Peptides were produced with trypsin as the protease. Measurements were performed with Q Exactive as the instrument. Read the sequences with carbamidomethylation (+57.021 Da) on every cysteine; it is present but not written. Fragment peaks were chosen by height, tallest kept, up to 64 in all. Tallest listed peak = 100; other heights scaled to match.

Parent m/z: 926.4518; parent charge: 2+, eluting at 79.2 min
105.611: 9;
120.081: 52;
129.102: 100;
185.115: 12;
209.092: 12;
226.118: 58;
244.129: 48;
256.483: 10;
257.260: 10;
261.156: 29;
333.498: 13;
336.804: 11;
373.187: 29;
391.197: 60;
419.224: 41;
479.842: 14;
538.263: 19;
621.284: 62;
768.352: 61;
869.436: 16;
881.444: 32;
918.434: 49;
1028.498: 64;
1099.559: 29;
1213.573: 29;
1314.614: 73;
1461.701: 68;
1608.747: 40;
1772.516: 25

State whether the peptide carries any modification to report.
No reportable modification.

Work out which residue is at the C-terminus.
Lysine, written K.

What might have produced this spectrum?
DKFFTNAFLFSDSANK
Match confidence: high, 99%
Alternatives: none in contention

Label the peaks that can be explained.
| m/z | ion |
|---|---|
| 129.102 | y1-H2O |
| 1314.614 | y12 |
| 1461.701 | y13 |
| 1028.498 | y9 |
| 621.284 | y6 |
| 768.352 | y7 |
| 391.197 | b3 |
| 226.118 | b2-H2O |
| 120.081 | F immonium |
| 244.129 | b2 |
| 419.224 | y4 |
| 1608.747 | y14 |
| 881.444 | y8 |
| 1099.559 | y10 |
| 261.156 | y2 |
| 1213.573 | y11 |
| 373.187 | b3-H2O |
| 538.263 | b4 |

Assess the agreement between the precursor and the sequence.
Since the calculated m/z is 926.4492, the error works out to +2.8 ppm.

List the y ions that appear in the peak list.
y2, y4, y6, y7, y8, y9, y10, y11, y12, y13 and y14.